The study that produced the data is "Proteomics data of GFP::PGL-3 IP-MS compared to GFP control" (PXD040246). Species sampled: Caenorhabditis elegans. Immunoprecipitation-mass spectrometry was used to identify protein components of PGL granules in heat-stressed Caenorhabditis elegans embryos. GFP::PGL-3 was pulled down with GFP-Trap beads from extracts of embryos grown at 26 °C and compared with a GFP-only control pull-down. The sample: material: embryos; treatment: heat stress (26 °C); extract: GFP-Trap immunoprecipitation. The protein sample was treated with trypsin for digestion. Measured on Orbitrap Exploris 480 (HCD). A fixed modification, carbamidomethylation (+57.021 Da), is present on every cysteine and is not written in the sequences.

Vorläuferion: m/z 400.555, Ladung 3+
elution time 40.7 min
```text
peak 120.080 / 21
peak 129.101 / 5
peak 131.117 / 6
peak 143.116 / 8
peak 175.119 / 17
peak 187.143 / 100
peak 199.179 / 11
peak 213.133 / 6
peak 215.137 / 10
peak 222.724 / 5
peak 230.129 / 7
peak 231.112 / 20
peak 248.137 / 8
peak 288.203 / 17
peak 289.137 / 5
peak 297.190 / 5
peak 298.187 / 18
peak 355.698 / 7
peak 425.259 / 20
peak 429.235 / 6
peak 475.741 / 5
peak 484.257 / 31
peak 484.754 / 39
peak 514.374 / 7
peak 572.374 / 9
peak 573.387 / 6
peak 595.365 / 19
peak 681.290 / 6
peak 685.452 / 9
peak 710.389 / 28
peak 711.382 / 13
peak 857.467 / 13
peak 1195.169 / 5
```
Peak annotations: 175.119: y1 +R, 288.203: y2 +I, 425.259: y3 +H, 213.133: y3^2+, 595.365: y5 +GL, 298.187: y5^2+, 710.389: y6 +D, 355.698: y6^2+, 857.467: y7 +F, 429.235: y7^2+, 215.137: b2 +TL, 484.257: y8-H2O^2+, 484.754: y8-NH3^2+, 187.143: a2, 120.080: imm. F
Peptide call: TLQFDGLHIR (firm, 99%)
Modifications: none | Formula: C54H86N16O15 | Calculated monoisotopic mass: 1198.6459 Da | Share of listed intensity explained: 72% | Backbone bonds with an ion: 7 of 9 | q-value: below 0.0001 | Source protein: E3 ubiquitin-protein ligase RBBP6 (rbpl-1, O62235) | Location: 16-25 | Species: Caenorhabditis elegans